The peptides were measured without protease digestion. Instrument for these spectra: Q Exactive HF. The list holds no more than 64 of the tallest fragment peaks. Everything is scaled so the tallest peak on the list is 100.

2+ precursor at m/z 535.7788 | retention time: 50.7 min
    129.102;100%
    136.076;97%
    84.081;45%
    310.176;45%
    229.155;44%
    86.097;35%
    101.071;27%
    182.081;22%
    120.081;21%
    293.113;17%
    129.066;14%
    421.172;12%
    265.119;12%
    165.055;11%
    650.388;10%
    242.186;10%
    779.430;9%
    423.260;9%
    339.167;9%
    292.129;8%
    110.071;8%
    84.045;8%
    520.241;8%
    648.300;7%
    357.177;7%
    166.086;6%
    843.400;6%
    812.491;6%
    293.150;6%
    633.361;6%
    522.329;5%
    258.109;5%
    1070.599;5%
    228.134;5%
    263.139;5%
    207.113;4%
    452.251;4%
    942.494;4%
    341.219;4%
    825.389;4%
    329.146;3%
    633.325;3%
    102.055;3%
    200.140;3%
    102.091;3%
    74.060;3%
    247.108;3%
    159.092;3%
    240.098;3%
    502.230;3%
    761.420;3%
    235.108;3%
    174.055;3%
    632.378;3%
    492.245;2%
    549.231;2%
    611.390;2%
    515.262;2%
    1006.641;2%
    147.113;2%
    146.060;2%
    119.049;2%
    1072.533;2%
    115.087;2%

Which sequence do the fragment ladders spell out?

Since the precursor at m/z 535.7788 has charge 2+, its neutral mass is 1069.543 Da.

The y series goes from the C-terminus, and its starting value is water plus a proton (19.018):
y1 182.081: +163.063 = Y
y2 310.176: +128.095 = K
y3 423.260: +113.084 = L/I
y4 522.329: +99.069 = V
y5 650.388: +128.059 = Q
y6 779.430: +129.042 = E
y7 942.494: +163.064 = Y
Remainder from the last y ion to MH+: 128.06 = a gap that could be Q, or A + G

b series | from N-terminus | start H+ (1.007):
b? 129.066: +128.059 = a gap that could be Q, or A + G
b? 292.129: +163.063 = Y
b? 421.172: +129.043 = E
b? 549.231: +128.059 = Q
b? 648.300: +99.069 = V
Whole peptide (MH+, less water) minus the last b ion: 404.24 = unidentified residues

From these steps alone: [128.059]YEQVLKY. L stands for leucine or isoleucine, which have the same mass.

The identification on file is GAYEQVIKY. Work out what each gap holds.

GA accounts for the 128.059 gap (calc. 128.059).
Calculated mass 1069.544 Da; observed 1069.543 Da.

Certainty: 99%
Marked peaks:
136.076: Imm-Y
84.081: Imm-K-NH3
310.176: y2
86.097: Imm-L/I
101.071: a2
182.081: y1
293.113: int. YE
129.066: b2
421.172: b4
265.119: int. YE-CO
650.388: y5
242.186: int. IK
779.430: y6
423.260: y3
339.167: int. EQV-H2O
292.129: b3
84.045: Imm-E-H2O
520.241: int. YEQV
648.300: b6
357.177: int. EQV
293.150: y2-NH3
633.361: y5-NH3
522.329: y4
258.109: int. EQ
228.134: int. QV
207.113: int. AY-CO
942.494: y7
341.219: int. QVI
102.055: Imm-E
200.140: int. QV-CO
240.098: int. EQ-H2O
761.420: y6-H2O
235.108: int. AY
549.231: b5